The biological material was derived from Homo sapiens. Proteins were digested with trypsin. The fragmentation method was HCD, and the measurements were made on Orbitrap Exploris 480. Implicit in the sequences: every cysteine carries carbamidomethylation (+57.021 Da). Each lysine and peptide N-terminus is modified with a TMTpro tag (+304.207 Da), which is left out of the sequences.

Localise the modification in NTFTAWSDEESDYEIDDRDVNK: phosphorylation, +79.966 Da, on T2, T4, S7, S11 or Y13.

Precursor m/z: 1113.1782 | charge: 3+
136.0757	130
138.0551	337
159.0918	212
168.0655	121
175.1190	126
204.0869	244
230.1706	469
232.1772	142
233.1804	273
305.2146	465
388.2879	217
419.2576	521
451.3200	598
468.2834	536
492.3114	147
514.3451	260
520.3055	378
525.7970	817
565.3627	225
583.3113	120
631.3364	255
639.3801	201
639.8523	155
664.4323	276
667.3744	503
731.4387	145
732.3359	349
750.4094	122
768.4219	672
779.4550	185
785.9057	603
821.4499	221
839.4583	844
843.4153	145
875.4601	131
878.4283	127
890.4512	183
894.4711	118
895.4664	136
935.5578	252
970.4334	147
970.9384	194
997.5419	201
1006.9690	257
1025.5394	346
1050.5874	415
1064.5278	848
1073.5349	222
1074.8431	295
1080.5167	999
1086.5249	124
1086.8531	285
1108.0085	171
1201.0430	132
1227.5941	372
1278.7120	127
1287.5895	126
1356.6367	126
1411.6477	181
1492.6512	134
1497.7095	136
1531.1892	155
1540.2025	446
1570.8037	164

The site turns out to be S11: NTFTAWSDEES(ph)DYEIDDRDVNK. The signal assigned to y10++ at 785.9057, y11++ at 843.4153 and y10+ at 1570.8037 is compatible with S11 and not with Y13. S11, not S7, is consistent with b8+ at 1227.5941 and b9+ at 1356.6367. Judged by b4+ at 768.4219, b5+ at 839.4583 and b8+ at 1227.5941, the fit is to S11 and not to T4.

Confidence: 99%
Interpreted peaks:
- imm(Y), 136.0757
- imm(W), 159.0918
- cleaved tag, 305.2146
- b1+, 419.2576
- y1+, 451.3200
- y5++, 468.2834
- a2+, 492.3114
- b2+, 520.3055
- y6++, 525.7970
- y2+, 565.3627
- y7++, 583.3113
- y8-NH3++, 631.3364
- a3+, 639.3801
- y8++, 639.8523
- y3+, 664.4323
- b3+, 667.3744
- b4-H2O+, 750.4094
- b4+, 768.4219
- y4+, 779.4550
- y10++, 785.9057
- b5-H2O+, 821.4499
- b5+, 839.4583
- y11++, 843.4153
- y5+, 935.5578
- a6+, 997.5419
- y14-H3PO4++, 1006.9690
- b6+, 1025.5394
- y6+, 1050.5874
- parent-H3PO4+++, 1080.5167
- y16-H3PO4++, 1108.0085
- y17-H3PO4++, 1201.0430
- b8+, 1227.5941
- b9+, 1356.6367
- y10+, 1570.8037